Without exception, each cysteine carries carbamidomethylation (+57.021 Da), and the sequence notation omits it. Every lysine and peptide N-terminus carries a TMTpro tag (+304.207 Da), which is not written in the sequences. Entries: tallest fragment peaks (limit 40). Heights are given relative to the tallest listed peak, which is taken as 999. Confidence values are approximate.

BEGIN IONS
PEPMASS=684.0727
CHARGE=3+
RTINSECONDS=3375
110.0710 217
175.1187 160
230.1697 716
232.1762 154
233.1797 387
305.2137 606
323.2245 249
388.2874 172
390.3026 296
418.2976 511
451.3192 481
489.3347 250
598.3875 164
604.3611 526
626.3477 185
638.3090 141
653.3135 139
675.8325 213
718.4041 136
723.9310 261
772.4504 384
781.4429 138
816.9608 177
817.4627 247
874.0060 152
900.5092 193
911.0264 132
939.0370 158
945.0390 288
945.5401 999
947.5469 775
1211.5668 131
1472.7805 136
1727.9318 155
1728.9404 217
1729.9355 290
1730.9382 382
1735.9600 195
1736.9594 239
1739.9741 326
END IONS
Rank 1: IADNKQSSFK
Match probability: 99%
Chemical formula: C73[13C]21H155N17[15N]6O26
Cleavages seen: 8 of 9
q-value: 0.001
Source protein: Inter-alpha-trypsin inhibitor heavy chain H1 (ITIH1, P19827)
Observed mass: 2049.196 Da
Residues whose order the peaks leave open: none
What each peak is:
whole tag: 305.2137
b3: 604.3611
b1: 418.2976
y1: 451.3192
y4: 772.4504
a1: 390.3026
y7^2: 723.9310
b2: 489.3347
y9^2 isotope: 817.4627
y5: 900.5092
y9^2: 816.9608
y2: 598.3875
y8^2: 781.4429
b4: 718.4041

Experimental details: Sample: Homo sapiens. Cleavage enzyme: trypsin. Spectra from Orbitrap Exploris 480, fragmentation method HCD.